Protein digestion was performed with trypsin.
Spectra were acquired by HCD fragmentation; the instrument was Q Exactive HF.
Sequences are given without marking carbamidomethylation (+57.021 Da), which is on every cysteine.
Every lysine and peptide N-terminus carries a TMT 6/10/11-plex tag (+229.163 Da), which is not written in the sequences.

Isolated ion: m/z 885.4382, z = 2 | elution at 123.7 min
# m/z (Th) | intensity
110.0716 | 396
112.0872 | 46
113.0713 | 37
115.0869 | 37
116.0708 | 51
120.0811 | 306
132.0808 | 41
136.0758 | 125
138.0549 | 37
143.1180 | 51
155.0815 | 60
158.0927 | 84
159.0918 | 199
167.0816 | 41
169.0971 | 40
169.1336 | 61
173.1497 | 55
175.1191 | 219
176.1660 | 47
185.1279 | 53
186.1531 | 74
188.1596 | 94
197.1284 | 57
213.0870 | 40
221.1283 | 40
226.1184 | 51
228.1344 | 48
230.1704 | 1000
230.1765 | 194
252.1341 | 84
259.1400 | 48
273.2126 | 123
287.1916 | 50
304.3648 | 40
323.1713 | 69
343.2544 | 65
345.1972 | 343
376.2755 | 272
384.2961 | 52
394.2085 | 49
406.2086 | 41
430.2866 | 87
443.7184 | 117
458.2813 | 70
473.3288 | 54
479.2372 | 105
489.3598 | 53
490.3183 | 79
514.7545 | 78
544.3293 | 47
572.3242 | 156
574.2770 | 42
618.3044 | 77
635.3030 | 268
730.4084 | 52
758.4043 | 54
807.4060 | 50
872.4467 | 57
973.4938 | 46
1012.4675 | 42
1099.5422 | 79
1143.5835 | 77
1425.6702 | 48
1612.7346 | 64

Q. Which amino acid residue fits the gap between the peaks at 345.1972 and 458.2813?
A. Subtraction gives 113.0841, which matches the residue mass of leucine or isoleucine (L/I) (113.0841).

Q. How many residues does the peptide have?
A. Number of residues: 12.

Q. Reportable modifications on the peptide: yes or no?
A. No modification to report.

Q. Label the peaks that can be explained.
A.
175.1191 → y1 +R
1012.4675 → y8
1425.6702 → y11 +LNW
345.1972 → b1 +D
458.2813 → b2 +L
572.3242 → b3 +N
758.4043 → b4 +W
872.4467 → b5 +N
973.4938 → b6 +T
158.0927 → y1-17
259.1400 → y2-17
406.2086 → y3-17
430.2866 → a2
544.3293 → a3
730.4084 → a4
112.0872 → Imm-R-17
120.0811 → Imm-F
159.0918 → Imm-W
230.1704 → whole tag

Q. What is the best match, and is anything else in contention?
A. DLNWNTWGMFTR [firm]

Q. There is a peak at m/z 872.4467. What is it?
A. Ion b5 is the peak at m/z 872.4467: the first 5 residues (DLNWN), charge 1+.

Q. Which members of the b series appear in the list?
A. b1, b2, b3, b4, b5 and b6.